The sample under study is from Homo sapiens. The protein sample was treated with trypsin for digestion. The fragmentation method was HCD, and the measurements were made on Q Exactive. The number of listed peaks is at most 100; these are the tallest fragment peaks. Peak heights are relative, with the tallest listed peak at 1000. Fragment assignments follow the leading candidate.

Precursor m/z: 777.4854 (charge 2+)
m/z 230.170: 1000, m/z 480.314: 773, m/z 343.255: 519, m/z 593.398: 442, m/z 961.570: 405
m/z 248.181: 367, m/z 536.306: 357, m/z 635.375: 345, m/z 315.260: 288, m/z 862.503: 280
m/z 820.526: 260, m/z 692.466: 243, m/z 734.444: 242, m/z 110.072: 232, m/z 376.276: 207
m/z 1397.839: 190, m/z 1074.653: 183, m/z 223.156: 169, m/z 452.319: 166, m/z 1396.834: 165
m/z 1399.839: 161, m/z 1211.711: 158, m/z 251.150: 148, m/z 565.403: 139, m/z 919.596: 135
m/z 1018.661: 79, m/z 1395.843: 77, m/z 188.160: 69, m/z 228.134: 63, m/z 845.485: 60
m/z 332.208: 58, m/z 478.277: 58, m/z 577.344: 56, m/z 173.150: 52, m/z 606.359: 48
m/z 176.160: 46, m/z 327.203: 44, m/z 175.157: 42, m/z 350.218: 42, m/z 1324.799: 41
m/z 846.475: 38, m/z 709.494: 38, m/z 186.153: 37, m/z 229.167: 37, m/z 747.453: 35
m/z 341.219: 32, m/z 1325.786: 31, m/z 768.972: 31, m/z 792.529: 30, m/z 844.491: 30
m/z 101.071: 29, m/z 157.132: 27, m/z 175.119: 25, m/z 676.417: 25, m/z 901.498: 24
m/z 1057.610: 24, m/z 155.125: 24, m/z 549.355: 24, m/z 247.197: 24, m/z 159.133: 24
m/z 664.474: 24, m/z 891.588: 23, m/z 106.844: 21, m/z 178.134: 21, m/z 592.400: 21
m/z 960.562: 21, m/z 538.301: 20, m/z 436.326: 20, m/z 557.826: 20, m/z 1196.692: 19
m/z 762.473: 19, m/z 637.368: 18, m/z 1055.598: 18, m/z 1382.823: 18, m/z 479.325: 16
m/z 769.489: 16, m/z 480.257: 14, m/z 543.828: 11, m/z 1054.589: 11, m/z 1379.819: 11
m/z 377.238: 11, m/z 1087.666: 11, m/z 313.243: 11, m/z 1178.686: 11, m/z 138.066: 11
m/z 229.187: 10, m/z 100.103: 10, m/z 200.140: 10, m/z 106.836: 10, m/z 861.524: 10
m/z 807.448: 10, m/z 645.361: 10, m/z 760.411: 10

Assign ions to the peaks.
376.276 y1, 536.306 y2, 635.375 y3, 734.444 y4, 862.503 y5, 961.570 y6, 1074.653 y7, 1211.711 y8, 606.359 y8++, 343.255 b1, 480.314 b2, 593.398 b3, 692.466 b4, 820.526 b5, 919.596 b6, 1018.661 b7, 1178.686 b8, 315.260 a1, 452.319 a2, 565.403 a3, 664.474 a4, 792.529 a5, 768.972 precursor-NH3++, 200.140 internal-VQ-CO, 223.156 internal-HI-CO, 228.134 internal-VQ, 251.150 internal-HI, 327.203 internal-VQV, 341.219 internal-IVQ, 350.218 internal-HIV, 478.277 internal-HIVQ, 101.071 imm(Q), 110.072 imm(H), 230.170 whole tag

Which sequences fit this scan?
[+229.1629]-LHIVQVVC[+57.0215]K[+229.1629]
P(correct): 99%